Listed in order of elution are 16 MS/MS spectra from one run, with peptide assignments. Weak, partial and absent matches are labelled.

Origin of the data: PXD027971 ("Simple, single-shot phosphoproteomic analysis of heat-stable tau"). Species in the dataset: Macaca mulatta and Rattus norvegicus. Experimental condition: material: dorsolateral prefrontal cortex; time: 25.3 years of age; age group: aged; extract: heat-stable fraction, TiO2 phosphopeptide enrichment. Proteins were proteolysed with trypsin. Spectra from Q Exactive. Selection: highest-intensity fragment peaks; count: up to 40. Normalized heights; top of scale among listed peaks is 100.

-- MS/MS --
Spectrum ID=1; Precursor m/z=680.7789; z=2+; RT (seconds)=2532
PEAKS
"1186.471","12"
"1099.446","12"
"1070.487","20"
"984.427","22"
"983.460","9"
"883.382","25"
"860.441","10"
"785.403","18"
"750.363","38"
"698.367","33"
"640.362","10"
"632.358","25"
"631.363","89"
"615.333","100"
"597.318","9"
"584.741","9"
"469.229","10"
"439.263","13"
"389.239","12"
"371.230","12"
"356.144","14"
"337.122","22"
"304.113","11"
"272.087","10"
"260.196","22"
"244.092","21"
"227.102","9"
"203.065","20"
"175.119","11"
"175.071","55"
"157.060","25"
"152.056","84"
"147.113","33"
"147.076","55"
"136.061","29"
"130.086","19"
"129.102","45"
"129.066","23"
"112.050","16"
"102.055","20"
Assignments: 147.113 is y1, 260.196 is y2, 389.239 is y3, 615.333 is y5, 883.382 is y7, 984.427 is y8, 1099.446 is y9, 175.071 is b2, 129.102 is y1-H2O, 130.086 is y1-NH3, 371.230 is y3-H2O, 597.318 is y5-H2O, 698.367 is y6-H3PO4, 785.403 is y7-H3PO4, 584.741 is y10-H2O 2+, 157.060 is b2-H2O, 244.092 is b3-H2O, 147.076 is a2, 203.065 is int(SD), 227.102 is int(PE), 304.113 is int(SDT), 356.144 is int(PEE), 469.229 is int(PEEL), 102.055 is imm E
Possible sequences:
  SSSDTST[Phospho]PEELK - fairly high
  SSSDTS[Phospho]TPEELK - very low
Localization is not certain.
Monoisotopic mass: 1359.5443 Da | Intensity explained: 59% | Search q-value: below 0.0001

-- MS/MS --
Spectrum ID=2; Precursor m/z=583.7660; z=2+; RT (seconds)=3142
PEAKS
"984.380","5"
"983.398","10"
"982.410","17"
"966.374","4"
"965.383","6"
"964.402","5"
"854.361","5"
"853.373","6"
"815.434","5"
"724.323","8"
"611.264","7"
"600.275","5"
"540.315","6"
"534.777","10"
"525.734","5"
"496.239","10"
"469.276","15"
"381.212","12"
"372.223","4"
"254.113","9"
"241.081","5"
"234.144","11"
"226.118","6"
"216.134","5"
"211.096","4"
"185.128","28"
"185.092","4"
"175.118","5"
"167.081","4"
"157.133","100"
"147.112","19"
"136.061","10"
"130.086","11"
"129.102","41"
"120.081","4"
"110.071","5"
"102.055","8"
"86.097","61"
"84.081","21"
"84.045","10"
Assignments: 147.112 is y1, 372.223 is y3, 469.276 is y4, 540.315 is y5, 815.434 is y7, 129.102 is y1-H2O, 130.086 is y1-NH3, 167.081 is b2-H3PO4, 254.113 is b3-H3PO4, 600.275 is b6-H3PO4, 534.777 is p-H3PO4 2+, 84.045 is imm Q-NH3, 84.081 is imm K-NH3, 120.081 is imm F
Possible sequences:
  S[Phospho]PSFQAPPQK - medium
  SPS[Phospho]FQAPPQK - very low
Localization is not certain.

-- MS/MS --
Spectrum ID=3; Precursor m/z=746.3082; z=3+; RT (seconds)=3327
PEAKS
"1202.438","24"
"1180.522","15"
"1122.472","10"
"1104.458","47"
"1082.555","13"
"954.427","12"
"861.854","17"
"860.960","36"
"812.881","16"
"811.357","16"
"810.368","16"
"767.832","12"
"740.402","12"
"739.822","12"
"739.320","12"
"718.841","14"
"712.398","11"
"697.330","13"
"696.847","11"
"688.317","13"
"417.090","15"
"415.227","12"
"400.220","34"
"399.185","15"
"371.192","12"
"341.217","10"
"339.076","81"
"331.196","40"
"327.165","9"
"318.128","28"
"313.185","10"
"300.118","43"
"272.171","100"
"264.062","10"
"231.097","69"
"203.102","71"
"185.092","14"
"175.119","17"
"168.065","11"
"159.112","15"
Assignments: 331.196 is y3, 810.368 is y7, 954.427 is y9, 1180.522 is y11, 231.097 is b2, 318.128 is b3, 313.185 is y3-H2O, 400.220 is y4-H3PO4, 712.398 is y7-H3PO4, 739.320 is y14-H3PO4 2+, 767.832 is y15-H3PO4 2+, 300.118 is b3-H2O, 399.185 is b4-H2O, 861.854 is b17-NH3 2+, 203.102 is a2, 185.092 is int(SP), 739.822 is y14-H3PO4 2+ iso1
Possible sequences:
  TESVTSGPMS[Phospho]PEGSPSKS[Phospho]PSK - fairly high
Monoisotopic mass: 2235.9008 Da | Intensity explained: 45% | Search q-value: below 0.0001

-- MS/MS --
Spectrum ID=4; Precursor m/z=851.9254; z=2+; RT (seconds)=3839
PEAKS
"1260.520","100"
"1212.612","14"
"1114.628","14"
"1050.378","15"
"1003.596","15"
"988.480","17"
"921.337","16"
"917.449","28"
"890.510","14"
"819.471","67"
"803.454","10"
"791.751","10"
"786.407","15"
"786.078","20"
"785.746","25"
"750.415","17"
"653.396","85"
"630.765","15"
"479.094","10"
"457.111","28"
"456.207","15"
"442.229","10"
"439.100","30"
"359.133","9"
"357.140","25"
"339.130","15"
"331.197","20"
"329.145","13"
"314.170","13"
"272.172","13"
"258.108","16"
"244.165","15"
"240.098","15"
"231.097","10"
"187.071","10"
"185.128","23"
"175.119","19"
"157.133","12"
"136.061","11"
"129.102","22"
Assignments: 244.165 is y2, 331.197 is y3, 653.396 is y6, 917.449 is y8, 988.480 is y9, 187.071 is b2, 129.102 is y1-H2O, 314.170 is y3-NH3, 819.471 is y8-H3PO4, 890.510 is y9-H3PO4, 1003.596 is y10-H3PO4, 1212.612 is y11-NH3, 357.140 is b4-H2O, 456.207 is b5-H2O
Possible sequences:
  ADSTVQLAPS[Phospho]PPKSPK - fairly high
Monoisotopic mass: 1701.8339 Da | Intensity explained: 42% | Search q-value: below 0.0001
Probable second peptide in the scan: IAEQPLEEEEDEDR/2 at m/z 851.37, with 175.119 is y1, 185.128 is b2, 442.229 is b4, 921.337 is y7, 1050.378 is y8, 1260.520 is y10

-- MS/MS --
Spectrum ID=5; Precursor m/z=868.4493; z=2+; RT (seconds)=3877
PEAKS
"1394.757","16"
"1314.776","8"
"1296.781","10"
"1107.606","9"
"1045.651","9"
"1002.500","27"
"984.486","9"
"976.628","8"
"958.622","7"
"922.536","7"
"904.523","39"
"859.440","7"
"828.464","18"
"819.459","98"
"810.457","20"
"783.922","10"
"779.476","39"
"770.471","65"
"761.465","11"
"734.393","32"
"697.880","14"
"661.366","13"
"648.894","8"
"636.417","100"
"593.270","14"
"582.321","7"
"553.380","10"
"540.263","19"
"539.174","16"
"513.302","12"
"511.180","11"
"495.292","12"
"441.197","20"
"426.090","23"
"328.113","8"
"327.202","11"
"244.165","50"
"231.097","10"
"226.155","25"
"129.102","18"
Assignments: 244.165 is y2, 593.270 is y5, 1002.500 is y9, 553.380 is b5, 734.393 is b6, 129.102 is y1-H2O, 226.155 is y2-H2O, 327.202 is y3-H3PO4, 495.292 is y5-H3PO4, 582.321 is y6-H3PO4, 904.523 is y9-H3PO4, 984.486 is y9-H2O, 636.417 is b6-H3PO4, 958.622 is b9-H3PO4, 1045.651 is b10-H3PO4, 1394.757 is b13-H3PO4, 697.880 is b13-H3PO4 2+, 819.459 is p-H3PO4 2+, 859.440 is p-H2O 2+
Possible sequences:
  VAIIRT[Phospho]PPKSPAT[Phospho]PK - fairly high
Monoisotopic mass: 1734.8835 Da | Intensity explained: 60% | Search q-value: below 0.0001

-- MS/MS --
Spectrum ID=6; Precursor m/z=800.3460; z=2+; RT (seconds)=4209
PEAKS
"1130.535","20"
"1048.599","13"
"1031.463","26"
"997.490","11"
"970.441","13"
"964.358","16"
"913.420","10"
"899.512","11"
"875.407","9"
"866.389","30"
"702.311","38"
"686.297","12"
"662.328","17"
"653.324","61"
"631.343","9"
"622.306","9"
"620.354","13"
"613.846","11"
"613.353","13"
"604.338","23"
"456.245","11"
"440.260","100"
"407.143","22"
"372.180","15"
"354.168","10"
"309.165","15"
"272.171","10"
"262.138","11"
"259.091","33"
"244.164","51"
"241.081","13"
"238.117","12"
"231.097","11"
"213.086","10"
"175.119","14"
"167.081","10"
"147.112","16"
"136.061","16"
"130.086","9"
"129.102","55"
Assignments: 147.112 is y1, 262.138 is y2, 631.343 is y5, 875.407 is y7, 259.091 is b2, 372.180 is b3, 129.102 is y1-H2O, 130.086 is y1-NH3, 1031.463 is y9-H3PO4, 1130.535 is y10-H3PO4, 622.306 is y11-H3PO4 2+, 241.081 is b2-H2O, 354.168 is b3-H2O, 231.097 is a2
Possible sequences:
  EELVS[Phospho]SDELQQDK - medium
  EELVSS[Phospho]DELQQDK - very low
Localization is not certain.

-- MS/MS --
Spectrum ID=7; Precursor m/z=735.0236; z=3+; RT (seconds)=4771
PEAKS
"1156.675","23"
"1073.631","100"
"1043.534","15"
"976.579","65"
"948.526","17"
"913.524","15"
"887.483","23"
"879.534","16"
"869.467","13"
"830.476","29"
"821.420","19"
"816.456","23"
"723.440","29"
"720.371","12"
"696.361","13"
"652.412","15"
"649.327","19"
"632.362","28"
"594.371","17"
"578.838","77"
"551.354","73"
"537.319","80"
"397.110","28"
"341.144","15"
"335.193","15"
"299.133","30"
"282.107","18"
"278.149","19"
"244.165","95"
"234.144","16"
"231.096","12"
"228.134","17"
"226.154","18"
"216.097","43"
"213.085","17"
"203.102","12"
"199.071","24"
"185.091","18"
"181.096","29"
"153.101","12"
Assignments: 234.144 is y2, 335.193 is y3, 632.362 is y6, 887.483 is y9, 231.096 is b2, 869.467 is y9-H2O, 1043.534 is y11-H3PO4, 816.456 is y16-H3PO4 2+, 213.085 is b2-H2O, 341.144 is b3-H2O, 203.102 is a2
Possible sequences:
  ETQDPLKLHSS[Phospho]PASPSLTSK - low
  ETQDPLKLHS[Phospho]SPASPSLTSK - very low
  ETQDPLKLHSSPAS[Phospho]PSLTSK - very low
Localization is not certain.

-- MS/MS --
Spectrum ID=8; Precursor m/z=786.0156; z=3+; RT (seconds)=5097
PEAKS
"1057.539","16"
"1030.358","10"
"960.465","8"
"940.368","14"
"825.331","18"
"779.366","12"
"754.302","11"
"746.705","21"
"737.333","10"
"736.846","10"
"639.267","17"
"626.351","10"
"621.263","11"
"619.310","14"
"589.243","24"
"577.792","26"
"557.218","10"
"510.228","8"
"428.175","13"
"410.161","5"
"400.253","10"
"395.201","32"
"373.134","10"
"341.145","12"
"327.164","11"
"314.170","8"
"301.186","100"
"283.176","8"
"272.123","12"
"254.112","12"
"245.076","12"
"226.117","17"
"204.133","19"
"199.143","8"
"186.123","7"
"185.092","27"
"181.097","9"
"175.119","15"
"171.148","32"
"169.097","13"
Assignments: 204.133 is y2, 301.186 is y3, 400.253 is y4, 626.351 is y6, 185.092 is b2, 272.123 is b3, 186.123 is y2-H2O, 283.176 is y3-H2O, 254.112 is b3-H2O, 341.145 is b4-H2O, 428.175 is b5-H2O, 557.218 is b6-H2O
Possible sequences:
  [Acetyl]-AASSSEVSEMKGVEES[Phospho]PEVPGK - medium

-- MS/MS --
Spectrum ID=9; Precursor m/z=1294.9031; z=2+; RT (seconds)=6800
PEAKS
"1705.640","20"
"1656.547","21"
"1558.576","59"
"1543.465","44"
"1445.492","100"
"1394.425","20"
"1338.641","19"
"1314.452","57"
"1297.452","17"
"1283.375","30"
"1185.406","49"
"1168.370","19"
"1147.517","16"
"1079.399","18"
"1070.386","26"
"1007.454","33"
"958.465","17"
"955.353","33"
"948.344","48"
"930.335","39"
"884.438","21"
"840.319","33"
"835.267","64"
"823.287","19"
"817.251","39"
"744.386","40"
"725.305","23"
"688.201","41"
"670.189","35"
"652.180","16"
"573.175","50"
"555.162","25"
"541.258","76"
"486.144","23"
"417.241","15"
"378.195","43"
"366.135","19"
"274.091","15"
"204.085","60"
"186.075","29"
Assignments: 378.195 is y4, 541.258 is y5, 823.287 is y7, 1283.375 is y11, 1543.465 is y13, 1656.547 is y14, 725.305 is y7-H3PO4, 955.353 is y9-H3PO4, 1070.386 is y10-H3PO4, 1185.406 is y11-H3PO4, 1314.452 is y12-H3PO4, 1394.425 is y12-H2O, 1445.492 is y13-H3PO4, 1558.576 is y14-H3PO4, 1705.640 is y15-H3PO4, 573.175 is b6-H3PO4, 688.201 is b7-H3PO4, 835.267 is b8-H3PO4, 948.344 is b9-H3PO4, 1079.399 is b10-H3PO4
Possible sequences:
  DSGS[Phospho]DEDFLMEDDDDS[Phospho]DYGSSK - low
  DS[Phospho]GSDEDFLMEDDDDS[Phospho]DYGSSK - low
Localization is not certain.

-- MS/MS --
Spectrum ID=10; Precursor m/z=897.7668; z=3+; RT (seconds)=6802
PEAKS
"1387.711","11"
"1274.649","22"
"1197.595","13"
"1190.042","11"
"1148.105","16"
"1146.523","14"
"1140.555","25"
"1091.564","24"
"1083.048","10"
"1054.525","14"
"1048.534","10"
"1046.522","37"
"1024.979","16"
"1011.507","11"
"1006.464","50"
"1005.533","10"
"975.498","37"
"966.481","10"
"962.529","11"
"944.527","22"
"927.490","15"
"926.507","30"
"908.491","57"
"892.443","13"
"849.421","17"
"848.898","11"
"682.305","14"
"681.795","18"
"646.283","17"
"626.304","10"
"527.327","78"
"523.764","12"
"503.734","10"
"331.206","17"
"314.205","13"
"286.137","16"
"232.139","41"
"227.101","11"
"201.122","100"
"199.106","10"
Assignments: 232.139 is y2, 331.206 is y3, 527.327 is y5, 1006.464 is y9, 503.734 is y9 2+, 201.122 is b2, 314.205 is b3, 908.491 is y9-H3PO4, 1146.523 is y11-H3PO4, 975.498 is y18-H3PO4 2+, 1054.525 is y20-H3PO4 2+, 1140.555 is y22-H3PO4 2+, 626.304 is b7-H2O, 199.106 is int(PT), 286.137 is int(LGD)
Possible sequences:
  SLLGDSAPTLHLNKGT[Phospho]PSQS[Phospho]PVVGR - medium
  SLLGDSAPTLHLNKGT[Phospho]PS[Phospho]QSPVVGR - very low
Localization is not certain.

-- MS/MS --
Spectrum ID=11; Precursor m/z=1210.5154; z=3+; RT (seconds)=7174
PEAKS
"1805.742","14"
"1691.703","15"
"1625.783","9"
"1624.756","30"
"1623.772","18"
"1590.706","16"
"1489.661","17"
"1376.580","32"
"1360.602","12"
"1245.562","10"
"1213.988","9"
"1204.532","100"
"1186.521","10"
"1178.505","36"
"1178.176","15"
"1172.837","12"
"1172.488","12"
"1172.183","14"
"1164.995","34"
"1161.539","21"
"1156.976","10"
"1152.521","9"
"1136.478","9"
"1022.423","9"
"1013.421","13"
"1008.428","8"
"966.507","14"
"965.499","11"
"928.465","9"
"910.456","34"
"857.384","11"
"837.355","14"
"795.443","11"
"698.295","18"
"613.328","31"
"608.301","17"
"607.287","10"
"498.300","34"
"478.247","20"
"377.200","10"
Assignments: 377.200 is y3, 478.247 is y4, 607.287 is y5, 857.384 is y7, 1204.532 is y10, 1376.580 is y12, 1489.661 is y13, 1590.706 is y14, 498.300 is b4, 613.328 is b5, 1186.521 is y10-H2O, 910.456 is b8-NH3, 1245.562 is b11-NH3, 1360.602 is b12-NH3
Possible sequences:
  RLLDDISNGYDDS[Phospho]EDGGHTLGDPSYSYETTEK - low
  RLLDDIS[Phospho]NGYDDSEDGGHTLGDPSYSYETTEK - very low
Localization is not certain.

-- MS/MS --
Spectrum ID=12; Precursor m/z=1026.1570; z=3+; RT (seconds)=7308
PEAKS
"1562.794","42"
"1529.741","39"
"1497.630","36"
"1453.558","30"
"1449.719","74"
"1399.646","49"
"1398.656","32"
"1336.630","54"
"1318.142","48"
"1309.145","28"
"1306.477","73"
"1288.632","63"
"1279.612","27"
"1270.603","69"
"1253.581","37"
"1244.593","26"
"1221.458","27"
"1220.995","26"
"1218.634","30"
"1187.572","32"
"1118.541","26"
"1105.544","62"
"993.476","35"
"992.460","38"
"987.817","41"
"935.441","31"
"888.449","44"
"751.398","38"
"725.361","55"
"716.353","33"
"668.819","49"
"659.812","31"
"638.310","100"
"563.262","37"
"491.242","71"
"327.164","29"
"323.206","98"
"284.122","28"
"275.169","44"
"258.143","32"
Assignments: 275.169 is y2, 491.242 is y4, 638.310 is y5, 751.398 is y6, 888.449 is y7, 1118.541 is y9, 1279.612 is b12, 1336.630 is b13, 668.819 is b13 2+, 1449.719 is b14, 725.361 is b14 2+, 1562.794 is b15, 258.143 is y2-NH3, 1187.572 is y10-H3PO4, 1497.630 is y12-NH3, 1529.741 is y13-H3PO4, 327.164 is b3-H2O, 659.812 is b13-H2O 2+, 716.353 is b14-H2O 2+, 284.122 is int(PAD), 323.206 is int(KPP)
Possible sequences:
  ESKPPKPADEEAGIIQTS[Phospho]TEHIFSEQK - fairly high
  ESKPPKPADEEAGIIQT[Phospho]STEHIFSEQK - very low
Localization is not certain.
Monoisotopic mass: 3075.4438 Da | Intensity explained: 56% | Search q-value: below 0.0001

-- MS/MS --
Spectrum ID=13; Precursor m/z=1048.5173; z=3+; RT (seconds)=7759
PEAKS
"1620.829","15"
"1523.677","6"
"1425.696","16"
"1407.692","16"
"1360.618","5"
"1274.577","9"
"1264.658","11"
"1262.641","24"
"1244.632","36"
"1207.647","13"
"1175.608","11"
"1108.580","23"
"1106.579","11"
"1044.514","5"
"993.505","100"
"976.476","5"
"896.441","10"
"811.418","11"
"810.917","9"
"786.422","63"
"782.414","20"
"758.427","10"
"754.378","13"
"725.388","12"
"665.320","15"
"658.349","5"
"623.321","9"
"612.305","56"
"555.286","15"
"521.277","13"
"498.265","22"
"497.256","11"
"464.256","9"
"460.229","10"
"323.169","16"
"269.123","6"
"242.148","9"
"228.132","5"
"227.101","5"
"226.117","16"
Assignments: 498.265 is y4, 555.286 is y5, 612.305 is y6, 725.388 is y7, 782.414 is y8, 896.441 is y9, 993.505 is y10, 497.256 is y10 2+, 1106.579 is y11, 1360.618 is y13, 1523.677 is y14, 228.132 is b2, 464.256 is b4, 521.277 is b5, 786.422 is b8, 1108.580 is b11, 1207.647 is b12, 1264.658 is b13, 754.378 is b16 2+, 1620.829 is b17, 810.917 is b17 2+, 976.476 is y10-NH3, 1175.608 is y12-H3PO4, 1262.641 is y13-H3PO4, 1425.696 is y14-H3PO4, 758.427 is a8, 226.117 is int(PQ), 227.101 is int(PE), 269.123 is int(PNG), 323.169 is int(PPQ), 811.418 is b17 2+ iso1
Possible sequences:
  NLVHGPPAPPQVGADGLYSS[Phospho]LPNGLGGPPER - fairly high
  NLVHGPPAPPQVGADGLYS[Phospho]SLPNGLGGPPER - very low
Localization is not certain.
Monoisotopic mass: 3142.5237 Da | Intensity explained: 83%

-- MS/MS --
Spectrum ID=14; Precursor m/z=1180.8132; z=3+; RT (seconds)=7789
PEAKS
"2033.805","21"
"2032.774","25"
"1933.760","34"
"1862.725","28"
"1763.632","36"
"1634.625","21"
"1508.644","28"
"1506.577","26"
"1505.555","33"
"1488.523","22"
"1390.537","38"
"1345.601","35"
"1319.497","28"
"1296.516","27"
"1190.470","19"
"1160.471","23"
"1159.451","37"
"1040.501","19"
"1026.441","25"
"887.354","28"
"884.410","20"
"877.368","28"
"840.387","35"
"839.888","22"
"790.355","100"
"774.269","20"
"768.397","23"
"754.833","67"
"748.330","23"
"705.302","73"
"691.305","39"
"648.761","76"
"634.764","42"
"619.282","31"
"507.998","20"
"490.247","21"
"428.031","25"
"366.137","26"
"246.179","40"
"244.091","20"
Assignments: 246.179 is y2, 490.247 is y4, 619.282 is y5, 748.330 is y6, 877.368 is y7, 1488.523 is y12, 1160.471 is b11, 840.387 is b16 2+, 1190.470 is y10-H3PO4, 1319.497 is y11-H3PO4, 1390.537 is y12-H3PO4, 1505.555 is y13-H3PO4, 1634.625 is y14-H3PO4, 1763.632 is y15-H3PO4, 1862.725 is y16-H3PO4, 1933.760 is y17-H3PO4, 790.355 is b8-H3PO4
Possible sequences:
  C[Carbamidomethyl]GS[Phospho]GPVHISGQHLVAVEEDAES[Phospho]EDEEEEDVK - fairly high
Monoisotopic mass: 3539.3961 Da | Intensity explained: 43% | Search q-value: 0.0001

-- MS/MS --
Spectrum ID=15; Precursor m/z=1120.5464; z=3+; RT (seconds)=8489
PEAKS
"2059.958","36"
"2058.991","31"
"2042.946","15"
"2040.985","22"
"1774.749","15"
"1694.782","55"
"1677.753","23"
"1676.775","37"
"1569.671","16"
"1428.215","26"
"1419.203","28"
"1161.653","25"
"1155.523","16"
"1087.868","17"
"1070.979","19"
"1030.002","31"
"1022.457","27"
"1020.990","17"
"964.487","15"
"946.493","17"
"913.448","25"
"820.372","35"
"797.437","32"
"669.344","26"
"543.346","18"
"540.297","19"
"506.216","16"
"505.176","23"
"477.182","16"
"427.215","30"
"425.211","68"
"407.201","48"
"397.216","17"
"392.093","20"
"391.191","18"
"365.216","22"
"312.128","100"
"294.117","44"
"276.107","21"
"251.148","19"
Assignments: 391.191 is y3, 506.216 is y4, 820.372 is y7, 1774.749 is y15, 312.128 is b3, 425.211 is b4, 1676.775 is y15-H3PO4, 2040.985 is y19-H3PO4, 1020.990 is y19-H3PO4 2+, 1419.203 is y26-H3PO4 2+, 294.117 is b3-H2O, 407.201 is b4-H2O, 946.493 is b9-H2O, 397.216 is a4, 1087.868 is p-H3PO4 3+, 251.148 is int(HL), 365.216 is int(PPAV), 427.215 is int(PTEV), 540.297 is int(PTEVI), 669.344 is int(PTEVIE)
Possible sequences:
  SSHLPTEVIEKPPAVPVSFEIS[Phospho]DAKDDSER - very low
  SSHLPTEVIEKPPAVPVS[Phospho]FEISDAKDDSER - very low
  S[Phospho]SHLPTEVIEKPPAVPVSFEISDAKDDSER - very low
  SSHLPT[Phospho]EVIEKPPAVPVSFEISDAKDDSER - very low
Localization is not certain.

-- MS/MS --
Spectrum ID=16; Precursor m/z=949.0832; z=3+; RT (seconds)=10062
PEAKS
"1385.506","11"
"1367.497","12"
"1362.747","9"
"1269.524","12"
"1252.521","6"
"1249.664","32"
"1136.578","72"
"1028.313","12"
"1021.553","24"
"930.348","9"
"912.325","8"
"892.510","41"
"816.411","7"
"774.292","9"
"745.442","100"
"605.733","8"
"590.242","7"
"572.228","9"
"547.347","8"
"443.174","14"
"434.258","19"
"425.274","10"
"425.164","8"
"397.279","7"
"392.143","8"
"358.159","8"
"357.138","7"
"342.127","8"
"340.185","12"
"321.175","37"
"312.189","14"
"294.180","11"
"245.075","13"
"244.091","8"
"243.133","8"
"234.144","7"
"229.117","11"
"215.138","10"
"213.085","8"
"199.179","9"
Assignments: 234.144 is y2, 321.175 is y3, 434.258 is y4, 547.347 is y5, 745.442 is y7, 892.510 is y8, 1021.553 is y9, 1136.578 is y10, 1249.664 is y11, 1362.747 is y12, 213.085 is b2-H2O, 342.127 is b3-H2O, 443.174 is b4-H2O, 590.242 is b5-H2O, 1385.506 is b12-H3PO4, 215.138 is int(TL), 229.117 is int(ID), 243.133 is int(IE), 245.075 is int(DE), 294.180 is int(PTL-H2O), 312.189 is int(PTL), 340.185 is int(PIE), 358.159 is int(IDE), 392.143 is int(DEF), 425.274 is int(PTLI)
Possible sequences:
  ETETFSDS[Phospho]S[Phospho]PIEIIDEFPTLISSK - low
  ETETFS[Phospho]DSS[Phospho]PIEIIDEFPTLISSK - very low
  ETET[Phospho]FSDSS[Phospho]PIEIIDEFPTLISSK - very low
  ET[Phospho]ETFSDSS[Phospho]PIEIIDEFPTLISSK - very low
Localization is not certain.